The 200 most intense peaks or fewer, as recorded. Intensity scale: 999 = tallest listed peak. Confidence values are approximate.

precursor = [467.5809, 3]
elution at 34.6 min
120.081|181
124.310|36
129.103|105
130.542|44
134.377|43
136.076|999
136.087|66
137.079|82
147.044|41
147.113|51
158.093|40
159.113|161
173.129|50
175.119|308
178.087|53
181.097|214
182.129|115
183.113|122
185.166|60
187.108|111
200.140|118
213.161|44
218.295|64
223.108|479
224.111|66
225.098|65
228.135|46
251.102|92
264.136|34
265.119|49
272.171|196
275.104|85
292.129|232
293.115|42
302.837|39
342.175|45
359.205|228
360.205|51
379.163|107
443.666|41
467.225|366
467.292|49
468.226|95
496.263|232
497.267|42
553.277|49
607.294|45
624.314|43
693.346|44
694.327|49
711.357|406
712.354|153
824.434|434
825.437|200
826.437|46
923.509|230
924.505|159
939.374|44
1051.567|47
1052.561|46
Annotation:
mz,ion
175.119,y1 +R
272.171,y2 +P
359.205,y3 +S
496.263,y4 +H
711.357,y6 +SQ
824.434,y7 +L
923.509,y8 +V
1051.567,y9 +Q
187.108,b2 +VS
158.093,y1-NH3
342.175,y3-NH3
607.294,y5-NH3
693.346,y6-H2O
694.327,y6-NH3
159.113,a2
185.166,int VL-CO
200.140,int QV-CO
213.161,int VL
223.108,int SY-CO
225.098,int HS
228.135,int QV
251.102,int SY
264.136,int YQ-CO
292.129,int YQ
379.163,int SYQ
136.076,Y immonium
137.079,Y immonium M+1
224.111,int SY-CO M+1
360.205,y3 M+1
497.267,y4 M+1
712.354,y6 M+1
825.437,y7 M+1
826.437,y7 M+2
924.505,y8 M+1
1052.561,y9 M+1
Putative peptide: VSYQVLSQHSPR (prob. 0.99)
Calculated mass: 1399.7208 Da
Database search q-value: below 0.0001
Source protein: Guanosine-inosine kinase (gsk, B4F1P9)
Protein positions: 406-417
Neutral mass: 1399.721 Da

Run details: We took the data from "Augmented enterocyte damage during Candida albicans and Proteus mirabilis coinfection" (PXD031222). Organisms in this study: Candida albicans and Proteus mirabilis HI4320. The study asks why coinfection of enterocytes with Candida albicans and Proteus mirabilis causes more host cell damage than either microbe alone. For proteomics, P. mirabilis was grown in plain cell culture medium (KBM) or in Candida-conditioned KBM (CCM) for 5 h. Bacterial pellets (proteome) and supernatants (secretome) were analysed to compare hemolysin HpmA abundance. Experimental condition: strain: HI4320; medium: KBM cell culture medium; treatment: none (unconditioned medium); time: 5 h. Protein cleavage by trypsin. Instrument for these spectra: Q Exactive HF.